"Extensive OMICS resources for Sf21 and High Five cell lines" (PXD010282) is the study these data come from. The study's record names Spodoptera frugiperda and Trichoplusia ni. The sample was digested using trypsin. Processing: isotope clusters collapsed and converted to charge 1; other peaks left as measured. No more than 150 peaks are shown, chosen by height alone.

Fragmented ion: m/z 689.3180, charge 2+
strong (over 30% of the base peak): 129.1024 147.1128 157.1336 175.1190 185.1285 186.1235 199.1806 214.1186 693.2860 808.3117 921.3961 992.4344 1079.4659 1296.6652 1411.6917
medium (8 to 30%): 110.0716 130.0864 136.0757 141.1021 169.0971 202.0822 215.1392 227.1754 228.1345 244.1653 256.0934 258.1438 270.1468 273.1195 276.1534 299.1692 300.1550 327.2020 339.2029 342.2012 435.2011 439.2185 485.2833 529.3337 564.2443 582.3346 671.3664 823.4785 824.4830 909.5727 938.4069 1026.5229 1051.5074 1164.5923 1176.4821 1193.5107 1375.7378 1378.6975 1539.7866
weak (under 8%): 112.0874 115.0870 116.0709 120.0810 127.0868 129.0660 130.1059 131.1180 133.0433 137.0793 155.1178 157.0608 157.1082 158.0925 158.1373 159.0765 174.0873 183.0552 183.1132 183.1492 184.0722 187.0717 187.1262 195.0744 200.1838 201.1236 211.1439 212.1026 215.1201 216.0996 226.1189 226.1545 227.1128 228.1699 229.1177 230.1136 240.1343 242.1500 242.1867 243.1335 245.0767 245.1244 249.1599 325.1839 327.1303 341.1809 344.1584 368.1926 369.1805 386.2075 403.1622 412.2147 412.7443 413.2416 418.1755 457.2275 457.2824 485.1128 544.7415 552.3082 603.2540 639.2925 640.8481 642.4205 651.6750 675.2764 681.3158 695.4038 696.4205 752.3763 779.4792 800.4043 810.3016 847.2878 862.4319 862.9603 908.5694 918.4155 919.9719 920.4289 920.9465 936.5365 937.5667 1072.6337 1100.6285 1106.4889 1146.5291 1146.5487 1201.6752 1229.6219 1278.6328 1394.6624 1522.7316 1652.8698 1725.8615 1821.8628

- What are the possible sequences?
  ALNSAIDEEMER
Conf.: confident
Also possible: n/a

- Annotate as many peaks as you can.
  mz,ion
112.0874,imm R-NH3
157.1082,y1-H2O
157.1336,a2
158.0925,y1-NH3
158.1373,a2 isotope
175.1190,y1
185.1285,b2
273.1195,int NSA
299.1692,b3
300.1550,int AID
368.1926,b4-H2O
369.1805,b4-NH3
386.2075,b4
418.1755,y3-NH3
435.2011,y3
552.3082,b6-H2O
564.2443,y4
675.2764,y5-H2O
693.2860,y5
808.3117,y6
921.3961,y7
992.4344,y8
1079.4659,y9
1176.4821,y10-NH3
1193.5107,y10

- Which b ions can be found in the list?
  b2, b3 and b4.

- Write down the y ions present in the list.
  y1, y3, y4, y5, y6, y7, y8, y9 and y10.

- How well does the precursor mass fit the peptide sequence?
  That is an error of -2.0 ppm, since the calculated m/z is 689.3194.

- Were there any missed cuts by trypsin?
  Missed sites: 0.